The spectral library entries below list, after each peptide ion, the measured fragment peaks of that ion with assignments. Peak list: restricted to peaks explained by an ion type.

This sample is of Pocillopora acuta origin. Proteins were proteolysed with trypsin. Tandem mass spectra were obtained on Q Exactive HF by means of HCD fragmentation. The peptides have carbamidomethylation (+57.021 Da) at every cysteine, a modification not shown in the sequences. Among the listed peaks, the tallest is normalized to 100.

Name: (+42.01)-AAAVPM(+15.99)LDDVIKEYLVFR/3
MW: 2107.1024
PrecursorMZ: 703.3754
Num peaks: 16
175.120 25 y1
185.092 75 b2
201.124 19 LD-28 internal
228.134 25 a3
229.119 14 LD internal
245.095 17 PM(+15.99) internal
256.129 100 b3
355.197 11 b4
588.236 12 PM(+15.99)LDD internal
826.453 19 y6
845.463 59 y14-64^2
877.465 54 y14^2
954.547 28 y7
1067.622 17 y8
1396.739 13 y11
1509.814 13 y12
Est. probability: 0.99